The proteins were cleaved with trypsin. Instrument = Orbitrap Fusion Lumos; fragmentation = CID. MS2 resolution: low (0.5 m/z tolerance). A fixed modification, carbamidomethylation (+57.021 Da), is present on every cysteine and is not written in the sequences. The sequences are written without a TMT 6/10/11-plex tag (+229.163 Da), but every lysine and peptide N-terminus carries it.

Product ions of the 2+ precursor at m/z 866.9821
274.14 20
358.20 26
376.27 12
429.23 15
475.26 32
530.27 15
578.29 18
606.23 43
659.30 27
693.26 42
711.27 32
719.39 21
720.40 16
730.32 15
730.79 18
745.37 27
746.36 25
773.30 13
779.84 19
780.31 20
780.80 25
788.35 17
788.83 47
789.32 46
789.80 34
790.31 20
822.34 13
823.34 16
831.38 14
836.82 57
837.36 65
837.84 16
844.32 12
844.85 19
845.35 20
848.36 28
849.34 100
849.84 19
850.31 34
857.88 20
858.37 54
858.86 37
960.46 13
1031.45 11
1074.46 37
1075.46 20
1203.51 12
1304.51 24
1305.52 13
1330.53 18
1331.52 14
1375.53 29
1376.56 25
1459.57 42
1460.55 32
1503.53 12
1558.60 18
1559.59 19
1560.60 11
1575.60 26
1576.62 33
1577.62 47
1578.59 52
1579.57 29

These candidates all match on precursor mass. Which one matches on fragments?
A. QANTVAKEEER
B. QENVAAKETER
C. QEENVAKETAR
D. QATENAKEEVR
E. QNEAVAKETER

Answer: D

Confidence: almost certain
Assigned peaks:
- y2, 274.14
- b1, 358.20
- b2, 429.23
- b3, 530.27
- b4, 659.30
- b9^2, 730.32
- b5, 773.30
- b10^2, 779.84
- b6, 844.32
- prec-H2O^2, 857.88
- prec-NH3^2, 858.86
- y6, 960.46
- y7, 1074.46
- y7 13C, 1075.46
- y8, 1203.51
- y9, 1304.51
- y9 13C, 1305.52
- b8, 1330.53
- b8 13C, 1331.52
- y10, 1375.53
- y10 13C, 1376.56
- b9, 1459.57
- b9 13C, 1460.55
- b10, 1558.60
- b10 13C, 1559.59